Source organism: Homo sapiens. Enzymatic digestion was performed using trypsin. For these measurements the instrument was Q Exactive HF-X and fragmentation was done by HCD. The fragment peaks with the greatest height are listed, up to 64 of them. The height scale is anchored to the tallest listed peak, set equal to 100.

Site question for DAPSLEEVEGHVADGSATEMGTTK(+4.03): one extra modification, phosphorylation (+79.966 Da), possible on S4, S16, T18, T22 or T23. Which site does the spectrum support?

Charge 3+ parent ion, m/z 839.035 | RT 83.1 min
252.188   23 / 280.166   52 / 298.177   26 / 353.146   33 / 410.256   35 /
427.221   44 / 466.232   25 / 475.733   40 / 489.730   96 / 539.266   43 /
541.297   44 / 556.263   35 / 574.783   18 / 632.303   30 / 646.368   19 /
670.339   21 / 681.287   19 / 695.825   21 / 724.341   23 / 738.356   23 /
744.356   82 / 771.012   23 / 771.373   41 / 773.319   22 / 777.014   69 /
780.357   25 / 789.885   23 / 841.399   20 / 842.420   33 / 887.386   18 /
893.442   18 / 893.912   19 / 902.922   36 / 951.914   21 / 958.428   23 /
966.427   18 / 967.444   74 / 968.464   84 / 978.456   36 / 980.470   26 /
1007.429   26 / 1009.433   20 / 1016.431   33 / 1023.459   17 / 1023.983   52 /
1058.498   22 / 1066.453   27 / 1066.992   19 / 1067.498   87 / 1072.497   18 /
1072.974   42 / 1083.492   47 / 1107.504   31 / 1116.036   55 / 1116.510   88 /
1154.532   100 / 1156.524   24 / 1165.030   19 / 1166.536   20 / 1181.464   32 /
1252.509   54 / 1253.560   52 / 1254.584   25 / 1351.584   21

The modified residue is S16: DAPSLEEVEGHVADGS(+79.97)ATEMGTTK(+4.03). Placement on S16 fits y7 at 771.373 and y8 at 842.420; placement on T18 does not. It is S16, and not T22, that fits y4 at 410.256, y5 at 541.297 and y7 at 771.373. The signal assigned to y4 at 410.256, y5 at 541.297 and y7 at 771.373 is compatible with S16 and not with T23.

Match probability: 90%
Next best: DAPSLEEVEGHVADGSAT(+79.97)EMGTTK(+4.03) [10%]
Fragment assignments (top candidate): 252.188 y2 +TK(+4.03) | 410.256 y4 +GT | 541.297 y5 +M | 670.339 y6 +E | 771.373 y7 +T | 842.420 y8 +A | 1009.433 y9 +S(+79.97) | 1066.453 y10 +G | 1181.464 y11 +D | 1252.509 y12 +A | 1351.584 y13 +V | 773.319 y15++ +GH | 887.386 y17++ +VE | 951.914 y18++ +E | 1016.431 y19++ +E | 1072.974 y20++ +L | 1165.030 y22++ +PS | 777.014 y22+++ | 841.399 b8 | 632.303 b12++ | 968.464 y10-H3PO4 | 1083.492 y11-H3PO4 | 1154.532 y12-H3PO4 | 695.825 y14-H3PO4++ | 724.341 y15-H3PO4++ | 902.922 y18-H3PO4++ | 967.444 y19-H3PO4++ | 1007.429 y19-H2O++ | 1023.983 y20-H3PO4++ | 1067.498 y21-H3PO4++ | 1116.036 y22-H3PO4++ | 353.146 b4-H2O | 466.232 b5-H2O | 280.166 internal-PSL-H2O | 298.177 internal-PSL | 427.221 internal-PSLE | 556.263 internal-PSLEE